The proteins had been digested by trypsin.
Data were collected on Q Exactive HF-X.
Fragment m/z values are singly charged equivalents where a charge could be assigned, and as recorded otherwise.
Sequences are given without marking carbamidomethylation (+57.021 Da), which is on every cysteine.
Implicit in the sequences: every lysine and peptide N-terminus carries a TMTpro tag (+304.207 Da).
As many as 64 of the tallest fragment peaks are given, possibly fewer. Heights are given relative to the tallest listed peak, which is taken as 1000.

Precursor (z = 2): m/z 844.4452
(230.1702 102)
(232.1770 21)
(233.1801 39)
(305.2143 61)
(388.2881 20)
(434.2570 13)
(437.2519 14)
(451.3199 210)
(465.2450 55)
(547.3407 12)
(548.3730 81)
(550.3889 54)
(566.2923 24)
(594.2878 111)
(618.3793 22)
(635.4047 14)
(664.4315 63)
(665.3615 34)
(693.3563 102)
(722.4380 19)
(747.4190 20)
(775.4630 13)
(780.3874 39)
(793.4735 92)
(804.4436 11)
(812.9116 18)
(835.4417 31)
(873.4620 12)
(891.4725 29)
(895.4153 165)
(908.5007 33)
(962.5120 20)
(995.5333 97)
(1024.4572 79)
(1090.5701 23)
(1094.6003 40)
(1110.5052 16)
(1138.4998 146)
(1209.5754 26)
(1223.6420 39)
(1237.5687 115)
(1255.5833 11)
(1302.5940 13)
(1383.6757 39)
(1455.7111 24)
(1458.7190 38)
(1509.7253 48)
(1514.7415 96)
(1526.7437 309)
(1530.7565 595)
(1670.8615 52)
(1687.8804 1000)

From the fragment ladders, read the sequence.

The precursor m/z of 844.4452 at charge 2+ translates to a neutral mass of 1686.876 Da.

In the y series, reading runs from the C-terminus and begins at water plus a proton (19.018):
y1 451.3199: +432.3021 = K(+304.21)
y2 550.3889: +99.0690 = V
y3 664.4315: +114.0426 = N
y4 793.4735: +129.0420 = E
y5 908.5007: +115.0272 = D
y6 995.5333: +87.0326 = S
y7 1094.6003: +99.0670 = V
y8 1223.6420: +129.0417 = E
From the last y ion up to MH+: 464.24 = C(+57.02) with the terminal +304.21

The b series is read from the N-terminus and starts from a proton (1.007):
b1 465.2450: +464.2377 = C(+57.02) with the terminal +304.21
b2 594.2878: +129.0428 = E
b3 693.3563: +99.0685 = V
b4 780.3874: +87.0311 = S
b5 895.4153: +115.0279 = D
b6 1024.4572: +129.0419 = E
b7 1138.4998: +114.0426 = N
b8 1237.5687: +99.0689 = V
Mass difference, last b ion to MH+ minus H2O: 432.30 = K(+304.21)

The spectrum is assigned to CEVSDENVK, calculated mass 1686.874 Da.

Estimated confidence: 0.99
Identified fragments: p at 1687.8804, y1 at 451.3199, b5 at 895.4153, b7 at 1138.4998, b8 at 1237.5687, b2 at 594.2878, b3 at 693.3563, y6 at 995.5333, y4 at 793.4735, b6 at 1024.4572, y3 at 664.4315, whole tag at 305.2143, b1 at 465.2450, y2 at 550.3889, y7 at 1094.6003, y8 at 1223.6420, b4 at 780.3874, a3 at 665.3615, y5 at 908.5007, p-18^2 at 835.4417, y5-17 at 891.4725, a8 at 1209.5754, a2 at 566.2923, a7 at 1110.5052, a1 at 437.2519, y4-18 at 775.4630